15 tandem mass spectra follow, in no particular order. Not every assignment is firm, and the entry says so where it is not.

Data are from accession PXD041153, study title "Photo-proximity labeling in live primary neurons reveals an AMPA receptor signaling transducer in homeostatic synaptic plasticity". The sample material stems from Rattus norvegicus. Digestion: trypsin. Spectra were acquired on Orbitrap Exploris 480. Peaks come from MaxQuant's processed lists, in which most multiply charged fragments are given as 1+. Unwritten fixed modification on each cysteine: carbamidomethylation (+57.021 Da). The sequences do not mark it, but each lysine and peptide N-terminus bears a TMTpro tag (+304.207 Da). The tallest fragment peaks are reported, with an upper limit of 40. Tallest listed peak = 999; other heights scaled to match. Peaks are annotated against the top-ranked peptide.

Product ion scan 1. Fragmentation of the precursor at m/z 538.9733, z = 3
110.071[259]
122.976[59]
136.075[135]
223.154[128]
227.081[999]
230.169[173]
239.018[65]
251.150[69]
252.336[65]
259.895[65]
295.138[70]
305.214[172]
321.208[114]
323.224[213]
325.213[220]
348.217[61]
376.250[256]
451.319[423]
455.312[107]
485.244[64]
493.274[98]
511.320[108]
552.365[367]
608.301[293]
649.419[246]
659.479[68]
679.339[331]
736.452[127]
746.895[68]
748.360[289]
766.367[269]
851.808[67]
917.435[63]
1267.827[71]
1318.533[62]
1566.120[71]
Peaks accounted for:
ion	m/z
y1	451.319
y2	552.365
y3	649.419
y3++	325.213
y4	736.452
b2	493.274
b3	608.301
b4	679.339
b5	766.367
b5-H2O	748.360
cleaved tag	305.214
Top candidate: GMDASLSPTK (99%)

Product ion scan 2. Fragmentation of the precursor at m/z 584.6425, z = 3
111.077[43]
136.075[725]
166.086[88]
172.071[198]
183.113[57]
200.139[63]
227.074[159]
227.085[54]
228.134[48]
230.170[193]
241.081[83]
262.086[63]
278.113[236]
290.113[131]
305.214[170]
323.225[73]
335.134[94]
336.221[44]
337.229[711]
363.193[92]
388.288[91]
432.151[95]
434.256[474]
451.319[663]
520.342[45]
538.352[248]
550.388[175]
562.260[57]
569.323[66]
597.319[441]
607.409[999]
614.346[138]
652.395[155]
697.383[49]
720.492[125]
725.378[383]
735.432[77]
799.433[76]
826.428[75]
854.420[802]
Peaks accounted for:
ion	m/z
y1	451.319
y2	538.352
y3	652.395
y4	799.433
b1	434.256
b2	597.319
b3	725.378
b4	854.420
y2-H2O	520.342
y4-CH4SO	735.432
a2	569.323
a3	697.383
a4	826.428
M(+15.99)N internal	262.086
imm Y	136.075
cleaved tag	305.214
Top candidate: EYQEVM(+15.99)NSK (99%)

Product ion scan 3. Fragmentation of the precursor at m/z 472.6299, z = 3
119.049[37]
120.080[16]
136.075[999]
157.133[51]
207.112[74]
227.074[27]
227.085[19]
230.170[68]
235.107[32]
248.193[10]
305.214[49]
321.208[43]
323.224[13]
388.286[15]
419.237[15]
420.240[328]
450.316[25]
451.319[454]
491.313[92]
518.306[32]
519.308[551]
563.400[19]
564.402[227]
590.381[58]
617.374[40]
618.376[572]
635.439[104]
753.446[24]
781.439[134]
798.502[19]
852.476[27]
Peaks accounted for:
ion	m/z
y1	451.319
y2	564.402
y3	635.439
y4	798.502
b1	420.240
b2	519.308
b3	618.376
b4	781.439
b5	852.476
a2	491.313
a3	590.381
a4	753.446
YA-CO internal	207.112
YA internal	235.107
imm Y	136.075
cleaved tag	305.214
Top candidate: DVVYALK (99%)

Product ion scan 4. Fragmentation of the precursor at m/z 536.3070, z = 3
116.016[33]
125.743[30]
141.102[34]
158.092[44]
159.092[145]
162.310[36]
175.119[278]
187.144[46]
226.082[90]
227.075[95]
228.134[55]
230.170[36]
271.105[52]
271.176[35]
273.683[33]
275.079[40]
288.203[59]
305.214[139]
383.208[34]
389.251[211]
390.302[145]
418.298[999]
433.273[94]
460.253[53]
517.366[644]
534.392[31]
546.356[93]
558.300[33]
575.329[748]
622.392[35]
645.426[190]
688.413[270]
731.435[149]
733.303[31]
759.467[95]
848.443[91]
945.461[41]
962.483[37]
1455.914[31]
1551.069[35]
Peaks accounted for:
ion	m/z
y1	175.119
y2	288.203
y3	389.251
y4	575.329
y5	688.413
y6	848.443
y7	962.483
b1	418.298
b2	517.366
b3	645.426
b4	759.467
y1-NH3	158.092
y2-NH3	271.176
y4-NH3	558.300
y7-NH3	945.461
a1	390.302
VQ internal	228.134
NC internal	275.079
imm W	159.092
cleaved tag	305.214
Top candidate: LVQNCLWTLR (99%)

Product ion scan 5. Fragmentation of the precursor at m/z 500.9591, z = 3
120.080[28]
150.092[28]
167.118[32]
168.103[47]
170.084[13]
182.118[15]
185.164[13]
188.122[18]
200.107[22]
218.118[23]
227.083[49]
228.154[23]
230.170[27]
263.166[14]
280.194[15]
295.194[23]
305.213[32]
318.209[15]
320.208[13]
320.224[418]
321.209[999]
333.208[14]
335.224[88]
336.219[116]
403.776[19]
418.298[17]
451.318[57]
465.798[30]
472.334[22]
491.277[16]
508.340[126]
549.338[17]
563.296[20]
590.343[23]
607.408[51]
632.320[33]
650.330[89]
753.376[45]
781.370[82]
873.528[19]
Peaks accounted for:
ion	m/z
y1	451.318
y2	508.340
y3	607.408
b2	563.296
b3	650.330
b4	781.370
b3-H2O	632.320
a4	753.376
cleaved tag	305.213
Top candidate: EESMLVGK (99%)

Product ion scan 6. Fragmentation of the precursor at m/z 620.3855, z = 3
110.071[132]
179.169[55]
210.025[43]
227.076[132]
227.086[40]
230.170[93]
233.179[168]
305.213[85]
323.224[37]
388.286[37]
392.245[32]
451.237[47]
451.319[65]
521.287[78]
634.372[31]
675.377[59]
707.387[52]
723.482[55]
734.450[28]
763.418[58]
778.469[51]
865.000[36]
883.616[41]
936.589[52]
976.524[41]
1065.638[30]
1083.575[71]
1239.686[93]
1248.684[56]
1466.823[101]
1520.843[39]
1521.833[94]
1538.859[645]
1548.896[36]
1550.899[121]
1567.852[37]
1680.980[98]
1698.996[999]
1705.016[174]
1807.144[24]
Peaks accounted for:
ion	m/z
y1	451.319
y2	883.616
y7++	734.450
b1	392.245
b2	521.287
b3	634.372
b4	763.418
b6	976.524
cleaved tag	305.213
Top candidate: SEIENVKK (85%); else something else (15%)

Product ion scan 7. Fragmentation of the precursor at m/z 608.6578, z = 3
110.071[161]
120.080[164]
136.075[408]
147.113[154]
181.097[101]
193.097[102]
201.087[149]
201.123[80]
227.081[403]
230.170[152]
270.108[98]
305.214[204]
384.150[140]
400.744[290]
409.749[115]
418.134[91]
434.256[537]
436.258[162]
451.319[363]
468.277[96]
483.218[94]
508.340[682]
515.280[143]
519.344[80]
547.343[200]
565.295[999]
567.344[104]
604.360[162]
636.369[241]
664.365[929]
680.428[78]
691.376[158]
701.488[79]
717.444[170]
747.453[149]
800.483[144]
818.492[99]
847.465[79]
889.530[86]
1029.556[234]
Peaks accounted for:
ion	m/z
b1	434.256
b2	547.343
b4	747.453
b5	818.492
b6	889.530
b5-H2O	800.483
a2	519.344
imm H	110.071
imm F	120.080
cleaved tag	305.214
Top candidate: EILSAAEHFSM(+15.99)IR (45%); else EIISAAEHFSM(+15.99)IR (45%)

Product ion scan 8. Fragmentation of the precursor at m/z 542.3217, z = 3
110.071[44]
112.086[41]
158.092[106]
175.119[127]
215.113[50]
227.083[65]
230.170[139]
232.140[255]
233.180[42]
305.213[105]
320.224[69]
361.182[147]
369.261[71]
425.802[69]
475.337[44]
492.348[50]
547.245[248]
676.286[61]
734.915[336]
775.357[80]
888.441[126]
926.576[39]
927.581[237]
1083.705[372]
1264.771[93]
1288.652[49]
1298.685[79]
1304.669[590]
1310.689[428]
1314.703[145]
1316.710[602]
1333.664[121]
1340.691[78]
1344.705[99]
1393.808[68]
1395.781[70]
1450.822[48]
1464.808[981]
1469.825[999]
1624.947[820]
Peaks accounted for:
ion	m/z
y1	175.119
y2	232.140
y3	361.182
y5	547.245
y6	676.286
y7	775.357
y8	888.441
b1++	369.261
b2++	425.802
b3++	475.337
b6	1264.771
b7	1393.808
b8	1450.822
y1-NH3	158.092
y2-NH3	215.113
precursor	1624.947
imm R-NH3	112.086
cleaved tag	305.213
Top candidate: KLVEGEEGR (99%)

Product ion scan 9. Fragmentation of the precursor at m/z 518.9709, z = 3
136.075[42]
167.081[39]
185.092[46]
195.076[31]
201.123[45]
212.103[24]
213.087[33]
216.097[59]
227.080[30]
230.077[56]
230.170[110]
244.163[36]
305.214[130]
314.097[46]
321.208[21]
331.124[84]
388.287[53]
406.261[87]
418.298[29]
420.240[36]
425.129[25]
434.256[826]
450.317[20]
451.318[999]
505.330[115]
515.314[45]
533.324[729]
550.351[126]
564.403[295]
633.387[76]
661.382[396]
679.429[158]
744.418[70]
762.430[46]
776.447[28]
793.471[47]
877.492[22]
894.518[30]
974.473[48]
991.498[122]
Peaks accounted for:
ion	m/z
y1	451.318
y2	564.403
y3	679.429
y4	793.471
y5	894.518
b1	434.256
b2	533.324
b3	661.382
b4	762.430
b6	991.498
y4-NH3	776.447
y5-NH3	877.492
b2-H2O	515.314
b4-H2O	744.418
b6-NH3	974.473
a1	406.261
a2	505.330
a3	633.387
TN internal	216.097
ND internal	230.077
TND internal	331.124
cleaved tag	305.214
Top candidate: EVQTNDLK (99%)

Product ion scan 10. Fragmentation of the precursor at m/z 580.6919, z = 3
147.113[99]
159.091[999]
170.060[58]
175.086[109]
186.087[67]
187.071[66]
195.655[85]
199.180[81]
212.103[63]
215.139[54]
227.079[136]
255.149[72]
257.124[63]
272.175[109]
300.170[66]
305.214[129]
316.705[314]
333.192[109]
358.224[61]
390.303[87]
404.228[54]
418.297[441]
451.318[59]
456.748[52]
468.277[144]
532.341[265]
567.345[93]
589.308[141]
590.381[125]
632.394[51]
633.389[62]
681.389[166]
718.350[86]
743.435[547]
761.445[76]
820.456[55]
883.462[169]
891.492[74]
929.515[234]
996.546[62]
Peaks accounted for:
ion	m/z
y1	451.318
b3	632.394
b5	820.456
b6	891.492
cleaved tag	305.214
Top candidate: VDIMGAVISVK (80%); else LGGSAVISLEGK as its M+1 isotope (10%)

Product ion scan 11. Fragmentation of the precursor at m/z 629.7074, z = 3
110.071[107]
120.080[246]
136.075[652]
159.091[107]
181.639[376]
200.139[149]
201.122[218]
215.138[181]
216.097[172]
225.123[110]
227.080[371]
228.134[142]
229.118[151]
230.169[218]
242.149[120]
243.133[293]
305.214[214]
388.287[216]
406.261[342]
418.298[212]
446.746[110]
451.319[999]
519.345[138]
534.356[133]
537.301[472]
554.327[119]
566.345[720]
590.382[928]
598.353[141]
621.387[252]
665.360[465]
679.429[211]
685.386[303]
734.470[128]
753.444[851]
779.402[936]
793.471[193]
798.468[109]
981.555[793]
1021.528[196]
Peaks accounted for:
ion	m/z
y1	451.319
y2	566.345
y3	679.429
y4	793.471
b1	418.298
b2	519.345
b3	590.382
b4	753.444
b6	981.555
LN-CO internal	200.139
LD-CO internal	201.122
LN internal	228.134
LD internal	229.118
imm Y	136.075
cleaved tag	305.214
Top candidate: LTAYLDLNLDK (99%)

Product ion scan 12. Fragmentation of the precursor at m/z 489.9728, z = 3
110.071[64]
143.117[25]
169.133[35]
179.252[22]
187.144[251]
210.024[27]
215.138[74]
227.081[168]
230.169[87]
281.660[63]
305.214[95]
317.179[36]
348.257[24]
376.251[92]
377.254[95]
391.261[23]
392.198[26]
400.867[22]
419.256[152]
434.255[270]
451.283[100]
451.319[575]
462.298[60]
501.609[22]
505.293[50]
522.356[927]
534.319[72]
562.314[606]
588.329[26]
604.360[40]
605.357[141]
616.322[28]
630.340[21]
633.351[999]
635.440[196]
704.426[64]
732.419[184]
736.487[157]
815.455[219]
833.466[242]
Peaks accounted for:
ion	m/z
y1	451.319
y2	522.356
y3	635.440
y4	736.487
b1	434.255
b2	562.314
b3	633.351
b4	732.419
b5	833.466
b3-NH3	616.322
b5-H2O	815.455
a2	534.319
a3	605.357
a4	704.426
TL-CO internal	187.144
TL internal	215.138
cleaved tag	305.214
Top candidate: EQAVTLAK (99%)

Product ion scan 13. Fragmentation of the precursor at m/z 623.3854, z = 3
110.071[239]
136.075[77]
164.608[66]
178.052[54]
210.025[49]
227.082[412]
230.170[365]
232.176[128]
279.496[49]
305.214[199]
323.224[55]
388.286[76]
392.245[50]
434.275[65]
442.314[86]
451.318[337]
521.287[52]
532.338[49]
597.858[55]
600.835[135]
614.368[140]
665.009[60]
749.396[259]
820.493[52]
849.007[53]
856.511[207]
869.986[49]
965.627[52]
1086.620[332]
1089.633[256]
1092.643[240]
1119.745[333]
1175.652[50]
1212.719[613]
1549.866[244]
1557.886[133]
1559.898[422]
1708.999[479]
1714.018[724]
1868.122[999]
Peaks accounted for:
ion	m/z
y1	451.318
y2++	442.314
y4	1119.745
b1	392.245
b2	521.287
b4	749.396
imm H	110.071
cleaved tag	305.214
Top candidate: SEIDHVKK (99%)

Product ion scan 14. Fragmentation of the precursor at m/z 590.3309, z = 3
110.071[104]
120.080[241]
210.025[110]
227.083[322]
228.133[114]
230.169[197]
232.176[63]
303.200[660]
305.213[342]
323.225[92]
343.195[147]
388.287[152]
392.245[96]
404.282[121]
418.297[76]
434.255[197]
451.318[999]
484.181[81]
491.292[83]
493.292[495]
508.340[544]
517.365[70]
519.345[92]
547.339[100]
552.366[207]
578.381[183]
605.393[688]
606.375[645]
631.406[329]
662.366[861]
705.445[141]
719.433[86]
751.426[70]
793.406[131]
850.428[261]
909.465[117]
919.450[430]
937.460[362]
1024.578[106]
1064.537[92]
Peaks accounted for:
ion	m/z
y1	451.318
y2	508.340
y3	605.393
y3++	303.200
y4	719.433
b1	434.255
b2	547.339
b3	662.366
b4	793.406
b5	850.428
b6	937.460
b6-H2O	919.450
a2	519.345
a6	909.465
LN internal	228.133
cleaved tag	305.213
Top candidate: EIDMGSLNPGK (99%)

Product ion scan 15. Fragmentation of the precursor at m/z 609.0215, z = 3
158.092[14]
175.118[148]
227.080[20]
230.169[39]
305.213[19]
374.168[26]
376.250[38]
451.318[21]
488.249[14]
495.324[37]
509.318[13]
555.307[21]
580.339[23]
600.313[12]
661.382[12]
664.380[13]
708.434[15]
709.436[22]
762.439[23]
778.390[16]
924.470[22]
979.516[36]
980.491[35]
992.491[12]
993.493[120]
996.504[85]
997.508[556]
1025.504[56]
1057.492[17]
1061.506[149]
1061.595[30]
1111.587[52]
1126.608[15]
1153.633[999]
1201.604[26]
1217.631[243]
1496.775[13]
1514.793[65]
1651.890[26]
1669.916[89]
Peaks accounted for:
ion	m/z
y1	175.118
b3	661.382
b4	762.439
y1-NH3	158.092
cleaved tag	305.213
Top candidate: QLDTLGNDKGR (60%); else something else (40%)